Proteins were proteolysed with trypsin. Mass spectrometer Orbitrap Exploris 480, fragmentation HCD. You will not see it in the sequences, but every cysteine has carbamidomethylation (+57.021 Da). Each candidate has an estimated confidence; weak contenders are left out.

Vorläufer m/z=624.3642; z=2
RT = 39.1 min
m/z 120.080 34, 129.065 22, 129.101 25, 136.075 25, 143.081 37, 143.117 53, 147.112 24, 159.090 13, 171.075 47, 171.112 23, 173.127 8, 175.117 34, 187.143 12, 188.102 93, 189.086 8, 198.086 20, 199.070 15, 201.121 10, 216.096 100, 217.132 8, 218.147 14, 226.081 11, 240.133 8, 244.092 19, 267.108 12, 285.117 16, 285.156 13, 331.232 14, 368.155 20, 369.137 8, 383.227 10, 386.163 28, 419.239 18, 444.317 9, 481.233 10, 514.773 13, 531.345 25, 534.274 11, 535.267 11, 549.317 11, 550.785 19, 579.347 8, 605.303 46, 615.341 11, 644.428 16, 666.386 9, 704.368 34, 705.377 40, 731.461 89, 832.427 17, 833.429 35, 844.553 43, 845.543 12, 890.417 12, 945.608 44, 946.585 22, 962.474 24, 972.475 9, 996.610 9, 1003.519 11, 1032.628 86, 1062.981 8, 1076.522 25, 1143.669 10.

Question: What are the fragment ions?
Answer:
- y1 +K, 147.112
- y2 +A, 218.147
- y3 +L, 331.232
- y4 +L, 444.317
- y5 +S, 531.345
- y6 +I, 644.428
- y7 +S, 731.461
- y8 +I, 844.553
- y9 +T, 945.608
- y10 +S, 1032.628
- b2 +NT, 216.096
- y1-H2O, 129.101
- y2-NH3, 201.121
- b2-H2O, 198.086
- b2-NH3, 199.070
- b3-H2O, 285.117
- b4-H2O, 386.163
- a2, 188.102
- int. TS-H2O, 171.075
- int. TS, 189.086

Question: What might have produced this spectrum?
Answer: NTSTISISLLAK, probability 99%

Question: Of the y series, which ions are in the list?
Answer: y1, y2, y3, y4, y5, y6, y7, y8, y9 and y10.